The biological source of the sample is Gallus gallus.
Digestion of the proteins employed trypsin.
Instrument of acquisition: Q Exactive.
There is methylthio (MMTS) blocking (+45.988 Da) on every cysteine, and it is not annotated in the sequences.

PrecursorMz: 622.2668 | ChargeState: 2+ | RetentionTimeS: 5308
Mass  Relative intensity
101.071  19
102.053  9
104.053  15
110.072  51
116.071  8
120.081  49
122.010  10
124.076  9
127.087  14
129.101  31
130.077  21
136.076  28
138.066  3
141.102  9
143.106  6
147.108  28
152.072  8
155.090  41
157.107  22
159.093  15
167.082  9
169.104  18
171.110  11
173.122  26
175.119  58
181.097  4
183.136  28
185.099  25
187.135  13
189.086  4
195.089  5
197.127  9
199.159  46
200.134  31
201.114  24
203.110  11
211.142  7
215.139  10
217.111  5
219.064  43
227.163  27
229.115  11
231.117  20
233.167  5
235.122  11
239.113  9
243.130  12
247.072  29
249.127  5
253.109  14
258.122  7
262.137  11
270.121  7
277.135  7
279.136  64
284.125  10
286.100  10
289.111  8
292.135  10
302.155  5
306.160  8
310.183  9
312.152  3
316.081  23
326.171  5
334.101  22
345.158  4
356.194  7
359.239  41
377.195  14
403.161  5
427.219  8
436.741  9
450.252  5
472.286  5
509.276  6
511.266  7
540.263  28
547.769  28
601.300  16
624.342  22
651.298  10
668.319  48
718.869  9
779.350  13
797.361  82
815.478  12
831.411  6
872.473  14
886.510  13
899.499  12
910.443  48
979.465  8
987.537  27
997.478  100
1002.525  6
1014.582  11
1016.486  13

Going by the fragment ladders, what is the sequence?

The precursor at m/z 622.2668 with charge 2+ has a neutral mass of 1242.519 Da.

y ladder as read from the C-terminus, with water plus a proton (19.018) as the base:
y1 175.119: +156.101 = R
y2 306.160: +131.041 = M
y3 377.195: +71.035 = A
y4 540.263: +163.068 = Y
y5 668.319: +128.056 = Q
y6 797.361: +129.042 = E
y7 910.443: +113.082 = L/I
y8 997.478: +87.035 = S
From the last y ion to the intact peptide (MH+): 246.05 = a gap (could be C(+45.99) + P, or D + M, in either order)

Together the steps give (246.05 Da)SLEQYAMR, with each open stretch written as its mass. Mass does not tell L from I, so L stands for either.

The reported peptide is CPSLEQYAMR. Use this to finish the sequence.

246.05 Da is C[Methylthio]P, whose residues add up to 246.050.
Whole peptide: calculated 1242.520 Da, measured 1242.519.

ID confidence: almost certain, 99%
Peak labels: 997.478 = y8 | 797.361 = y6 | 175.119 = y1 | 910.443 = y7 | 668.319 = y5 | 219.064 = a2 | 547.769 = y9(2+) | 540.263 = y4 | 136.076 = imm(Y) | 316.081 = b3-H2O | 101.071 = imm(Q) | 104.053 = imm(M) | 377.195 = y3 | 779.350 = y6-H2O | 122.010 = a1 | 651.298 = y5-NH3 | 427.219 = int PSLE | 979.465 = y8-H2O | 306.160 = y2